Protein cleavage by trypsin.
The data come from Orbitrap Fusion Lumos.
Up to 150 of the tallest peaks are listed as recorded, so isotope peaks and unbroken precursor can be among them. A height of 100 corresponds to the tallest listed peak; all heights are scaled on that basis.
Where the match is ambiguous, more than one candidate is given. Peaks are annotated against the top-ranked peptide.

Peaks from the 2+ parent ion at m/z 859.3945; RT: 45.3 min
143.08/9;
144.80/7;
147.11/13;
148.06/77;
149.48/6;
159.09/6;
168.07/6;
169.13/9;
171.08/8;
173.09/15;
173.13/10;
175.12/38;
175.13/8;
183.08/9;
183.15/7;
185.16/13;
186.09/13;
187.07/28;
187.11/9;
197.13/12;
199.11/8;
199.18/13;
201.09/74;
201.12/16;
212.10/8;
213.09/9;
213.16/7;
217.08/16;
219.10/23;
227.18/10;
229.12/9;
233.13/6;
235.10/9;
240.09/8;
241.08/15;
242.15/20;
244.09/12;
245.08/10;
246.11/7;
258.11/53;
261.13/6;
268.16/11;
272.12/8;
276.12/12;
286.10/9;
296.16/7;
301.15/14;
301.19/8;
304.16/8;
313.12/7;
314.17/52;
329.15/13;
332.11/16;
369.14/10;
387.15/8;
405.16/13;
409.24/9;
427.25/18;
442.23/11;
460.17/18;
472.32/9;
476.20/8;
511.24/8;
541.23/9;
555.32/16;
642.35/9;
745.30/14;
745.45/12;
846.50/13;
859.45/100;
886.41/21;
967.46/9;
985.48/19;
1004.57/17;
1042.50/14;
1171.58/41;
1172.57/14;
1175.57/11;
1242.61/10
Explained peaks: internal AA = 143.08, y1 = 148.06, a2 = 173.09, b2-18 = 183.08, internal GE = 187.07, internal II-28 = 199.18, b2 = 201.09, internal SE = 217.08, y2 = 219.10, internal II = 227.18, internal IQ = 242.15, internal ED = 245.08, y3-18 = 258.11, internal DVG = 272.12, y3 = 276.12, b3-18 = 296.16, b3 = 314.17, internal GEAA = 329.15, internal SED = 332.11, y4-18 = 387.15, y4 = 405.16, b4-18 = 409.24, b4 = 427.25, internal QSED = 460.17, y5 = 476.20, b5 = 555.32, b6 = 642.35, b8 = 886.41, b9-18 = 967.46, b9 = 985.48, b10 = 1042.50
Match: EAIIQSEDVGEAAEGAE (confidence 99%)
Formula: C70H112N18O32
Error: +3.2 ppm
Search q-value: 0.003
Cleavage: one end was not made by the enzyme